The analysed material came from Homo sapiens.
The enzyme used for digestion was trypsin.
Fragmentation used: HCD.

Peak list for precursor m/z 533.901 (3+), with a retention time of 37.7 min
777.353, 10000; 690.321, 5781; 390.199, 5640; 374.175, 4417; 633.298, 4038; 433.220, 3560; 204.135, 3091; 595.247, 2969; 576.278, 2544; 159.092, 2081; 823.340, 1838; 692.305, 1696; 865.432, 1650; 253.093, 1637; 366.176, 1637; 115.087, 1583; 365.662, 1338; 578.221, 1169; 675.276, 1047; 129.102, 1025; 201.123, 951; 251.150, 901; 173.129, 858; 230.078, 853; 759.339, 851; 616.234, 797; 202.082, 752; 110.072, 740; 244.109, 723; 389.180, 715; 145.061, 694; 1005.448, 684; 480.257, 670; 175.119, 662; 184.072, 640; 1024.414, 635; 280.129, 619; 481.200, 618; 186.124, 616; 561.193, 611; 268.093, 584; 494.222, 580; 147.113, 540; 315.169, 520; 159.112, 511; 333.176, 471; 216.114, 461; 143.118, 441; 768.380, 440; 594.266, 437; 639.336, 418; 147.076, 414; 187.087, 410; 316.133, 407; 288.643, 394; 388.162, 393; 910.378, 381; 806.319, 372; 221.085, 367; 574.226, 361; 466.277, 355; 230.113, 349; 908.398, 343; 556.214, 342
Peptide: NN(deam)LHDPMSGGWGEGK
Confidence: likely
Other possibilities: N(deam)NLHDPMSGGWGEGK - unlikely
Taxon: Homo sapiens | Precursor neutral mass: 1598.681 Da
Identified fragments, assuming the first: 110.072 [imm. H]; 129.102 [y1-H2O]; 145.061 [internal SG]; 147.113 [y1]; 159.092 [imm. W]; 186.124 [y2-H2O]; 187.087 [y4-NH3²⁺]; 202.082 [a2]; 204.135 [y2]; 216.114 [internal GW-CO]; 230.078 [b2]; 244.109 [internal GW]; 251.150 [internal LH]; 253.093 [internal HD]; 280.129 [y5-NH3²⁺]; 288.643 [y5²⁺]; 315.169 [a3]; 316.133 [internal PMS]; 333.176 [y3]; 366.176 [internal N(deam)LH]; 388.162 [internal SGGW]; 389.180 [y8²⁺]; 390.199 [y4]; 494.222 [y10-H2O²⁺]; 576.278 [y5]; 578.221 [b5-NH3]; 595.247 [b5]; 633.298 [y6]; 675.276 [b6-NH3]; 690.321 [y7]; 692.305 [b6]; 759.339 [y8-H2O]; 777.353 [y8]; 806.319 [b7-NH3]; 823.340 [b7]; 908.398 [y9]; 910.378 [b8]; 1005.448 [y10]; 1024.414 [b10]